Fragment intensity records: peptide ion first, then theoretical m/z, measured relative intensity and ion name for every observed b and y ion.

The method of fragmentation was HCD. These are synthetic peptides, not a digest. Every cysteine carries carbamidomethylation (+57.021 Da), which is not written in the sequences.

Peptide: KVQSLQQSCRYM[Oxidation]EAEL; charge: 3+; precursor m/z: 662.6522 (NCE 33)
• 132.102,"999" y1
• 228.171,"80" b2
• 261.145,"90" y2
• 278.676,"20" b5²⁺
• 332.182,"20" y3
• 342.706,"80" b6²⁺
• 356.229,"180" b3
• 406.735,"30" b7²⁺
• 443.261,"140" b4
• 450.251,"30" b8²⁺
• 556.345,"290" b5
• 608.317,"150" b10²⁺
• 684.404,"180" b6
• 689.848,"200" b11²⁺
• 763.366,"350" b12²⁺
• 812.462,"50" b7
• 827.887,"679" b13²⁺
• 863.406,"360" b14²⁺
• 927.927,"250" b15²⁺
• 1174.487,"20" y9

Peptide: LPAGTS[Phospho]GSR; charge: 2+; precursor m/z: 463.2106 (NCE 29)
• 175.119,"100" y1
• 211.144,"120" b2
• 282.181,"30" b3
• 319.172,"80" y3
• 339.203,"20" b4
• 406.669,"999" y8²⁺
• 486.171,"30" y4
• 644.240,"130" y6
• 715.277,"240" y7
• 812.330,"120" y8

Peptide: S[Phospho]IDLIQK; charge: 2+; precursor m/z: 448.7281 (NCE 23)
• 147.113,"120" y1
• 275.171,"90" y2
• 281.090,"30" b2
• 308.687,"10" y5²⁺
• 365.229,"10" y6²⁺
• 388.255,"140" y3
• 396.117,"30" b3
• 501.340,"160" y4
• 509.201,"20" b4
• 616.366,"999" y5
• 729.451,"80" y6

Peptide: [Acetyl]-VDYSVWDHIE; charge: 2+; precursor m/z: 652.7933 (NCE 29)
• 148.060,"130" y1
• 257.113,"390" b2
• 261.145,"60" y2
• 398.203,"360" y3
• 399.693,"20" y6²⁺
• 420.177,"270" b3
• 507.209,"160" b4
• 513.230,"340" y4
• 524.740,"60" y8²⁺
• 606.277,"20" b5
• 699.310,"999" y5
• 792.356,"30" b6
• 798.378,"509" y6
• 885.410,"999" y7
• 1044.442,"70" b8
• 1048.473,"190" y8
• 1157.526,"50" b9
• 1163.500,"370" y9